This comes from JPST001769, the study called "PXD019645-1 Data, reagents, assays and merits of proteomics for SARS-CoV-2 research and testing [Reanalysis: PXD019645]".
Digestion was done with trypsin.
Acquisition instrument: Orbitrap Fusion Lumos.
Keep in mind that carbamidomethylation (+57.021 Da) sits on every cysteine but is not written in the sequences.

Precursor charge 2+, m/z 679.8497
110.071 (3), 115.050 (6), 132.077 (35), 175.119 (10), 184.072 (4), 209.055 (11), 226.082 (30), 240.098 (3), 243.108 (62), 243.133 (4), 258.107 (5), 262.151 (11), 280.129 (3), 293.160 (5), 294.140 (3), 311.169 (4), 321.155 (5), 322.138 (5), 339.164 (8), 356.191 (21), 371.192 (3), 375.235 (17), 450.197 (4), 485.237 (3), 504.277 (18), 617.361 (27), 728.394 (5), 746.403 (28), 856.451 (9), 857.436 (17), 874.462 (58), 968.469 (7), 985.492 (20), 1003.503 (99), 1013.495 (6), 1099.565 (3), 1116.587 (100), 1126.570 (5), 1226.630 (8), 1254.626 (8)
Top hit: NQLEQELELSR, 0.99
Backbone bonds with an ion: 9 of 10
Precursor neutral mass: 1357.685 Da
Annotated peaks:
y1 175.119
b2-NH3 226.082
EQ-H2O internal 240.098
b2 243.108
LE internal 243.133
EQ internal 258.107
y2 262.151
b3-NH3 339.164
b3 356.191
QLE internal 371.192
y3 375.235
b4 485.237
y4 504.277
y5 617.361
y6-H2O 728.394
y6 746.403
y7-H2O 856.451
y7-NH3 857.436
y7 874.462
y8-H2O 985.492
y8 1003.503
y9-NH3 1099.565
y9 1116.587
y10-H2O 1226.630